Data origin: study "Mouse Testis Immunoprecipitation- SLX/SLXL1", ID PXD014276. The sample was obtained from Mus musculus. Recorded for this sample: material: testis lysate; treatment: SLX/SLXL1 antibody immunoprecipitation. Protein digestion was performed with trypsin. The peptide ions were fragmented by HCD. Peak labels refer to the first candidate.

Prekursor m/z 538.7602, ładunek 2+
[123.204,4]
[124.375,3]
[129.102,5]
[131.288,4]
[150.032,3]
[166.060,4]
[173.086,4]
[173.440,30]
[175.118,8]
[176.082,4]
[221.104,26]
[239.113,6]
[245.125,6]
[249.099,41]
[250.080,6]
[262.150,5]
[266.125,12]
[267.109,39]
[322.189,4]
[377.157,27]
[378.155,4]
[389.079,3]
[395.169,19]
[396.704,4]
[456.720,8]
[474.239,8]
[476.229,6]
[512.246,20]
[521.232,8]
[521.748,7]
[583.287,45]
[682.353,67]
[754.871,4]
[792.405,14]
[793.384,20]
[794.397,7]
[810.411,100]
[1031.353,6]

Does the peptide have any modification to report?
No, none.

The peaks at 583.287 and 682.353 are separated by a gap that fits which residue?
Gap 99.066: valine (V), residue mass 99.068.

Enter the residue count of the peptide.
9 residues.

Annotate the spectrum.
175.118 y1 +R, 262.150 y2 +S, 512.246 y4 +SY, 583.287 y5 +A, 682.353 y6 +V, 810.411 y7 +Q, 474.239 y8 2+ +H, 267.109 b2 +EH, 395.169 b3 +Q, 245.125 y2-NH3, 792.405 y7-H2O, 793.384 y7-NH3, 396.704 y7-H2O 2+, 249.099 b2-H2O, 377.157 b3-H2O, 476.229 b4-H2O, 239.113 a2, 266.125 internal HQ

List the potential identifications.
EHQVASYSR
ID confidence: 99%